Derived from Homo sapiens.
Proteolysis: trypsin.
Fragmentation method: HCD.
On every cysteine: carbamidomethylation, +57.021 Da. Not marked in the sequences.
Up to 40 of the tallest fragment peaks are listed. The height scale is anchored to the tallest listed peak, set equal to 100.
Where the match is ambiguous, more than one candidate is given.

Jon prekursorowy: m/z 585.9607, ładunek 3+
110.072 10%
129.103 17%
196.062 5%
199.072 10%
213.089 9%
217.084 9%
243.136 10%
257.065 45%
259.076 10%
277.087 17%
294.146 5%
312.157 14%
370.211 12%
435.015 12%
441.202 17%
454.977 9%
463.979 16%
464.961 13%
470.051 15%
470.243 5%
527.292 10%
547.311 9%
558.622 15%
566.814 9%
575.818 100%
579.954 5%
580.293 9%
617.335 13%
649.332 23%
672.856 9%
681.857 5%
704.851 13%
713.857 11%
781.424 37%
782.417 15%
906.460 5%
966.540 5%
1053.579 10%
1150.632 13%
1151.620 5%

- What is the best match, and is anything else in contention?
  ESIEM[+15.9949]PSGKPHLGTEK, probability 0.99

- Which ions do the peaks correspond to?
  y5+ 547.31; y7+ 781.42; y9+ 966.54; y10+ 1053.58; y10++ 527.29; y11+ 1150.63; y11++ 575.82; y12++ 649.33; y13++ 713.86; b2+ 217.08; y1-H2O+ 129.10; y11-H2O++ 566.81; y12-CH4SO++ 617.34; y13-CH4SO++ 681.86; y13-H2O++ 704.85; b2-H2O+ 199.07; b3-H2O+ 312.16; b4-H2O+ 441.20; prec-H2O+++ 579.95; prec-NH3+++ 580.29; internal-IE 243.14; internal-EM[+15.9949]-H2O 259.08; internal-EM[+15.9949] 277.09; internal-PSGK 370.21; imm(H) 110.07

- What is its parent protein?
  CCR4-NOT transcription complex subunit 6 (CNOT6, Q9ULM6), residues 337 to 352.

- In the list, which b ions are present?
  b2.